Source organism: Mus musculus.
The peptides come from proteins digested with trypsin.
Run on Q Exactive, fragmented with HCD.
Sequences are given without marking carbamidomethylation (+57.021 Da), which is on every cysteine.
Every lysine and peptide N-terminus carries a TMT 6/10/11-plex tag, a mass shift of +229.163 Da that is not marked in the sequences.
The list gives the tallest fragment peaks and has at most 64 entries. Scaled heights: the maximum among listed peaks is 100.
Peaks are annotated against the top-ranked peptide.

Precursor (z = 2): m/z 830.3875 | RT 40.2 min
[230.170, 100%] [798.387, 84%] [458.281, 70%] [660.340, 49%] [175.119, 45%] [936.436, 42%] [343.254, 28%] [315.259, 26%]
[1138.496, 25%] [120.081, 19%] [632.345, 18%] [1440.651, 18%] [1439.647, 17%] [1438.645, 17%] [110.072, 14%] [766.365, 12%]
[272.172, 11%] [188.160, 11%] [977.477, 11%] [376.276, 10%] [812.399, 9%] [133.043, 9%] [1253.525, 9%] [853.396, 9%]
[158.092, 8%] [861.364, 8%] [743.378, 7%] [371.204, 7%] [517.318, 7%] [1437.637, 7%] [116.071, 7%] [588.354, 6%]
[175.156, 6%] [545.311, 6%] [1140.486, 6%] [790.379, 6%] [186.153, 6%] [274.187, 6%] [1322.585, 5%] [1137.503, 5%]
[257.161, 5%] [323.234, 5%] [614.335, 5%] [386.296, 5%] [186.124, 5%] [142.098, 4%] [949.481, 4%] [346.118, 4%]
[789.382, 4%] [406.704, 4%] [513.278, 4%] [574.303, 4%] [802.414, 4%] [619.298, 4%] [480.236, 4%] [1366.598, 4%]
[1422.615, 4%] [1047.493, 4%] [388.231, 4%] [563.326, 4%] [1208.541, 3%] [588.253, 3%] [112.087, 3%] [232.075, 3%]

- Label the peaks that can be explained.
  175.119 [y1 +R], 274.187 [y2 +V], 388.231 [y3 +N], 619.298 [y5 +CA], 766.365 [y6 +F], 853.396 [y7 +S], 343.254 [b1 +L], 458.281 [b2 +D], 545.311 [b3 +S], 660.340 [b4 +D], 158.092 [y1-17], 257.161 [y2-17], 371.204 [y3-17], 936.436 [y8-64], 1138.496 [y10-64], 1253.525 [y11-64], 743.378 [b5-64], 977.477 [b7-64], 1137.503 [b8-64], 1208.541 [b9-64], 1322.585 [b10-64], 315.259 [a1], 517.318 [a3], 632.345 [a4], 798.387 [parent-64^2], 346.118 [int CAN], 112.087 [imm(R-17)], 120.081 [imm(F)], 133.043 [imm(C(cam))], 230.170 [intact tag]

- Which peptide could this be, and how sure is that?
  LDSDM(+15.99)SFCANVR (0.99)